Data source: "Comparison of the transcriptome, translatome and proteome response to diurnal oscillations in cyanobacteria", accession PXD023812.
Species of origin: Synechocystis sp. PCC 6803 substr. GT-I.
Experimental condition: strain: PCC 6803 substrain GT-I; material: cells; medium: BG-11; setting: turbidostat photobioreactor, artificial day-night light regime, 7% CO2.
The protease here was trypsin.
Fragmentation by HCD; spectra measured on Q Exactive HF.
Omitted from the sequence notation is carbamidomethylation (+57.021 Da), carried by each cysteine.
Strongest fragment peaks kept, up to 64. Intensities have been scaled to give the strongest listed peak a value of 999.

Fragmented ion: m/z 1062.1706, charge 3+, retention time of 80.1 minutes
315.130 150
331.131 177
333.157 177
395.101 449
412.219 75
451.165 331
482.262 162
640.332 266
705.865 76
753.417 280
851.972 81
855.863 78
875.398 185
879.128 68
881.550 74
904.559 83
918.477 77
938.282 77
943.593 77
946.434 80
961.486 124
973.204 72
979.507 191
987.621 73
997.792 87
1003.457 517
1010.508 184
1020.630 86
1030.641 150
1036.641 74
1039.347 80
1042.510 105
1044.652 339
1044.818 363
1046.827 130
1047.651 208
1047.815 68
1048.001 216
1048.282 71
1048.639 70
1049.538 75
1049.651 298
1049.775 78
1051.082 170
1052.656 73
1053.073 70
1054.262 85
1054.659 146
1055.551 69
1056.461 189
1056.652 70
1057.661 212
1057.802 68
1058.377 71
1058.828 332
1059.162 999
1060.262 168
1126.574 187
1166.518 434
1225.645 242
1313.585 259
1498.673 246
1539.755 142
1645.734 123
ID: IPSNLDLPEFVQGEFGQFYGAMFDTAYK (near certain)
Mods: none; Precursor mass error: +0.0 ppm; Matched intensity: 32%; Cleavages seen: 14 of 27; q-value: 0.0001; Observed mass: 3183.490 Da; Residues whose order the peaks leave open: I1-N4, L5-D6, P8-E9, Q12-E14, G16-Q17, M22-D24, T25-K28
Matched peaks:
m/z 315.130: int(QGE)
m/z 333.157: int(FGQ)
m/z 412.219: b4
m/z 482.262: y4
m/z 640.332: b6
m/z 753.417: b7
m/z 875.398: y7
m/z 946.434: y8
m/z 979.507: b9
m/z 1003.457: y9
m/z 1126.574: b10
m/z 1166.518: y10
m/z 1225.645: b11
m/z 1313.585: y11
m/z 1498.673: y13
m/z 1645.734: y14